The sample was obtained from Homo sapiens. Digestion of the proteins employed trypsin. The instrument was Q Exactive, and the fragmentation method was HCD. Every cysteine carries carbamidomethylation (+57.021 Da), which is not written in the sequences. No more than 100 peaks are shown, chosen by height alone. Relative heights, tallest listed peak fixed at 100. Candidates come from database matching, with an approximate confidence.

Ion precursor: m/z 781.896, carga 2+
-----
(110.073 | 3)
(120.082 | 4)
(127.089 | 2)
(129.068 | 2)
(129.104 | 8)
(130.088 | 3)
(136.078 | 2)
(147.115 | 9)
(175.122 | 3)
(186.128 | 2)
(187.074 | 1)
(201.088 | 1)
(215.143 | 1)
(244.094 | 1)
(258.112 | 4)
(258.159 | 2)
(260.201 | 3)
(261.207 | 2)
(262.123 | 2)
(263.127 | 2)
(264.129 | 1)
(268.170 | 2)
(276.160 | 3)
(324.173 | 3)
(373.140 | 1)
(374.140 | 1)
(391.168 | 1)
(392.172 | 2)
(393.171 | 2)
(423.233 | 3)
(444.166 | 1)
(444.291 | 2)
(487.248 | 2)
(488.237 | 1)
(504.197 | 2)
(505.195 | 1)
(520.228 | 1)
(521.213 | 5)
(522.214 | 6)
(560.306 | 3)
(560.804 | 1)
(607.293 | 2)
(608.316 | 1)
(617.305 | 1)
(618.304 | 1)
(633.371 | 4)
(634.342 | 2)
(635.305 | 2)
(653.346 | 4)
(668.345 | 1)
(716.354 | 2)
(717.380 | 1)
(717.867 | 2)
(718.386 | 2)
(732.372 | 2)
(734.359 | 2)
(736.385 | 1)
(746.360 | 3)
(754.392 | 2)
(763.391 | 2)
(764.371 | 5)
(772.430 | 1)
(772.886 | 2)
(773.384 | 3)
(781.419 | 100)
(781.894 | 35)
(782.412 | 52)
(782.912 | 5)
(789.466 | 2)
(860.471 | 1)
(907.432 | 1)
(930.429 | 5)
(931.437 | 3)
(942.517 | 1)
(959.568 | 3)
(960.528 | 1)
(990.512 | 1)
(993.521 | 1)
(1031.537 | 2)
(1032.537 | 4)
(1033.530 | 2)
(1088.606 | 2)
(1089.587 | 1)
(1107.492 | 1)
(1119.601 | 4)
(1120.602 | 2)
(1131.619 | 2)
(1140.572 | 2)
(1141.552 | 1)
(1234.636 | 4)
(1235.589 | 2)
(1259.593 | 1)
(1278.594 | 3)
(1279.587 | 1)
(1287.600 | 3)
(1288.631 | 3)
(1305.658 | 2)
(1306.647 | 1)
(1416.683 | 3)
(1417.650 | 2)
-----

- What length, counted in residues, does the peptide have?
  Peptide length = 14 residues.

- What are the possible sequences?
  AGEADCGLRPLFEK - 0.99

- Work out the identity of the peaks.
  120.082 imm(F), 129.068 b2, 129.104 y1-H2O, 130.088 y1-NH3, 147.115 y1, 258.112 b3, 276.160 y2, 373.140 GEAD internal, 423.233 y3, 444.166 b5, 487.248 CGLR internal, 560.306 y9^2, 560.804 y9^2 M+1, 633.371 y5, 635.305 b12-H2O^2, 653.346 y11^2, 717.867 y12^2, 746.360 y13^2, 772.430 y6-NH3, 772.886 precursor-H2O^2, 773.384 precursor-NH3^2, 781.894 precursor^2, 789.466 y6, 930.429 b9, 931.437 b9 M+1, 959.568 y8, 1119.601 y9, 1120.602 y9 M+1, 1140.572 b11, 1234.636 y10, 1287.600 b12, 1288.631 y11-NH3, 1305.658 y11, 1416.683 b13, 1417.650 y12-NH3

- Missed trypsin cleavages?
  Missed sites: 0.

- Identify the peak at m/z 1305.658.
  The signal at m/z 1305.658 is annotated y11: the last 11 residues (ADCGLRPLFEK), charge 1+.

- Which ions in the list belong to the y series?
  y1, y2, y3, y5, y6, y8, y9, y10, y11, y12 and y13.